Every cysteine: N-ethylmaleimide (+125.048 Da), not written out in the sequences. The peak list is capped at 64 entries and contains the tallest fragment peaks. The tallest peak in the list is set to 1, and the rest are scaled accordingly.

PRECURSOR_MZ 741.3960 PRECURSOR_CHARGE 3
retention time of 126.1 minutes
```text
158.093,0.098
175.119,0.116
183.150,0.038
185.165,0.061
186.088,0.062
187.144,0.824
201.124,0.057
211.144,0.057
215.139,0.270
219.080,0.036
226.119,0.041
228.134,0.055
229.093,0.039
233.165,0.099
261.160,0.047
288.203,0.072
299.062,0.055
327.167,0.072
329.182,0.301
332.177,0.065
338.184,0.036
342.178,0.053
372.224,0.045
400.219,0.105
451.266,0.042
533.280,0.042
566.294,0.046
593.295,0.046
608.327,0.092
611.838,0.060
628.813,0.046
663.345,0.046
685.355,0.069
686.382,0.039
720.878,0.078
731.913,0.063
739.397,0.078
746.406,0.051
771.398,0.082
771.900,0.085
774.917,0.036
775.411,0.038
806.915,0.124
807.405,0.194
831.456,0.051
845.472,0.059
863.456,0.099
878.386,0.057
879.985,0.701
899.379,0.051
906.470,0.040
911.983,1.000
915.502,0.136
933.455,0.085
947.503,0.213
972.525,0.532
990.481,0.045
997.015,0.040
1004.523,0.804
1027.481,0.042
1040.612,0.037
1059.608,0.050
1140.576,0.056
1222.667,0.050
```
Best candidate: TINAPLATALAGGSPM(ox)PSRQPR, probability 99%
Molecular formula: C94H160N30O30S; Monoisotopic mass: 2221.1637 Da; Precursor mass error: +1.1 ppm; Share of listed intensity explained: 67%; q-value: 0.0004; Protein: Claspin (Claspin, Q8IRB5); Organism: Drosophila melanogaster; Precursor neutral mass: 2221.166 Da
Peak identities: y1-NH3 (158.093), y1 (175.119), PL-CO internal (183.150), NA internal (186.088), a2 (187.144), PL internal (211.144), b2 (215.139), QP internal (226.119), IN internal (228.134), b3 (329.182), a4 (372.224), b4 (400.219), y11^2 (593.295), y12^2 (628.813), y13^2 (685.355), y14^2 (720.878), y15-CH4SO^2 (739.397), y15^2 (771.398), y15^2+i (771.900), y16-CH4SO^2 (774.917), y16^2 (806.915), y17-CH4SO^2 (831.456), y17^2 (863.456), b19^2 (911.983), y19-CH4SO^2 (915.502), y19^2 (947.503), y20-CH4SO^2 (972.525), y20^2 (1004.523)

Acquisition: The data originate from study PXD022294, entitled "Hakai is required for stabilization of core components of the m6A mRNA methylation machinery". Material from Drosophila melanogaster was analysed. The sample: strain: S2R+; material: cells; genotype: control knockdown (lacZ dsRNA). Digestion of the proteins employed trypsin. Recorded with HCD fragmentation (instrument: Q Exactive Plus).